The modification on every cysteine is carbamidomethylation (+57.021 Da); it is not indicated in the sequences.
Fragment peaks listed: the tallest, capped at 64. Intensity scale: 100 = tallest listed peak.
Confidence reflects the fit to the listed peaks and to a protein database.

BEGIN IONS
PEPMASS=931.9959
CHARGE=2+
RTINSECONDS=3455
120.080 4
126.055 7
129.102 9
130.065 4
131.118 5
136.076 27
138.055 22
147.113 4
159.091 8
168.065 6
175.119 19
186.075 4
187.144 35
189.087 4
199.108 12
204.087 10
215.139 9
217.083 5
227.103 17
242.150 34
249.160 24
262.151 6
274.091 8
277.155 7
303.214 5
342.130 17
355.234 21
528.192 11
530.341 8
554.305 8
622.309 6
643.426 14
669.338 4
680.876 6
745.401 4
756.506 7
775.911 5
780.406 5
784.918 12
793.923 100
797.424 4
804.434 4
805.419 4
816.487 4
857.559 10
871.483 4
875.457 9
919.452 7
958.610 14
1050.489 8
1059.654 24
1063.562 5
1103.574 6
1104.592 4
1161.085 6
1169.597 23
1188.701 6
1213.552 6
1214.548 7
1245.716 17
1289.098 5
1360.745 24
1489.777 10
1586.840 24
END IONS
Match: LYPEDGETTTILNIKR - confident, 99%
Formula: C82H135N21O28; Monoisotopic mass: 1861.9785 Da; Mass error: -0.7 ppm; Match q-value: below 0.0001; Source protein: Vitellogenin domain-containing protein (apobb.1, A0A8C4GX89); Location: 131-146
Matched peaks:
793.923  y14++
187.144  internal-TI-CO
136.076  imm Y
1586.840  y14
249.160  a2
1059.654  y9
1360.745  y12
175.119  y1
227.103  internal-PE
342.130  internal-PED
1245.716  y11
958.610  y8
643.426  y5
199.108  internal-PE-CO
784.918  y14-H2O++
528.192  internal-PEDGE
857.559  y7
1489.777  y13
875.457  y15++
215.139  internal-TI
530.341  y4
277.155  b2
756.506  y6
680.876  y12++
1188.701  y10
303.214  y2
745.401  y13++

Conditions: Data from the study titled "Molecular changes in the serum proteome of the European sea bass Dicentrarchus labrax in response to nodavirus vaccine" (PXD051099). This sample is of Dicentrarchus labrax origin. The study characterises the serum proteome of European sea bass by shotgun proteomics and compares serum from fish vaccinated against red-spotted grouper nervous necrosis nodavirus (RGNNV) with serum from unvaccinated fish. Sample details: material: blood serum. The digesting enzyme was trypsin. The peptides were measured on Orbitrap Exploris 480.